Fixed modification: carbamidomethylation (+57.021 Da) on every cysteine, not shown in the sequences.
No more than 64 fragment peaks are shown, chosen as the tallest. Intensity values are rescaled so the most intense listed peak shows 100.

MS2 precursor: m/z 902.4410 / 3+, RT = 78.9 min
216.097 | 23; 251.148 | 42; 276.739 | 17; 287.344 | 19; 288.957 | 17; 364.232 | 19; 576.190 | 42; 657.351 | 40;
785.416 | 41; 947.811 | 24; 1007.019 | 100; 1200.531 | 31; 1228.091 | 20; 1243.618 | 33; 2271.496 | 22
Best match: EGYEDVSQLDGGIVTYGKHPEVQGK [low, 60%]
Identified fragments: 216.097 SQ internal; 576.190 b5-H2O; 657.351 y6; 785.416 y15 2+; 1007.019 y19 2+; 1243.618 y11

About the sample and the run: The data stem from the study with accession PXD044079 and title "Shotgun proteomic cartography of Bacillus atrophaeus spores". Species: Bacillus atrophaeus ATCC 9372. Sample details: strain: ATCC 9372; material: spores; extract: SDS-PAGE single band, trypsin digest. Digestion: trypsin. The experiment used Q Exactive HF as its mass spectrometer.